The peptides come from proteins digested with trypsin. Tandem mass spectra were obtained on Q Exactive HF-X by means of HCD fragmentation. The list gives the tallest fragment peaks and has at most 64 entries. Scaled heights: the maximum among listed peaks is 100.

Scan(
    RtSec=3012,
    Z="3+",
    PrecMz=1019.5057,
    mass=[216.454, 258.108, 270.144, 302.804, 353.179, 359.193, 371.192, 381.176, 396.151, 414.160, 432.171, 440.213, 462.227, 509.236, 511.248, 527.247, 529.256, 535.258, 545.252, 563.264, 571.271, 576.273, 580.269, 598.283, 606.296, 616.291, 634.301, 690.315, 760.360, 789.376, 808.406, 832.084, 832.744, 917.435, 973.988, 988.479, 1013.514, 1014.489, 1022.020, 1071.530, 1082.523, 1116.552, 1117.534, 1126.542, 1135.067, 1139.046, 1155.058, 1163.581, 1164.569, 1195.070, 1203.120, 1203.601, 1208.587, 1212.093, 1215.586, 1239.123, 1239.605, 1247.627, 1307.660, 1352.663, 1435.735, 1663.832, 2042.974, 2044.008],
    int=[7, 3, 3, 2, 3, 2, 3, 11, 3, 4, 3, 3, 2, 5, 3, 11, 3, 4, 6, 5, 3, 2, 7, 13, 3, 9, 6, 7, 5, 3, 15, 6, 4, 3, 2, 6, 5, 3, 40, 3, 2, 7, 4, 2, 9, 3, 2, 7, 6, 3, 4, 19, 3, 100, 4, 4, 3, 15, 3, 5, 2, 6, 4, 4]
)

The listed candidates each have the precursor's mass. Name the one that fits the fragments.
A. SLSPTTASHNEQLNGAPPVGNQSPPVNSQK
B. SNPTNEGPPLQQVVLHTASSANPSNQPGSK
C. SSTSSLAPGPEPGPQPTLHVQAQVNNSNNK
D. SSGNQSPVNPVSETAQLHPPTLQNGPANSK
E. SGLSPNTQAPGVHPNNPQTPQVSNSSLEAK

C

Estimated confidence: 0.99
Annotation: y(4) 462.227; y(5) 576.273; y(6) 690.315; y(7) 789.376; y(8) 917.435; y(9) 988.479; y(10) 1116.552; y(11) 1215.586; y(12) 1352.663; y(15) 1663.832; y(19)^2 1022.020; y(21)^2 1135.067; y(22)^2 1163.581; y(23)^2 1212.093; y(24)^2 1247.627; b(6) 563.264; b(7) 634.301; b(11) 1014.489; y(21)-NH3^2 1126.542; y(22)-NH3^2 1155.058; y(23)-H2O^2 1203.120; y(23)-NH3^2 1203.601; y(24)-NH3^2 1239.123; b(3)-H2O 258.108; b(5)-H2O 432.171; b(6)-H2O 545.252; b(7)-H2O 616.291; prec-H2O^3 1013.514; internal SSLA 359.193; internal PGPE 381.176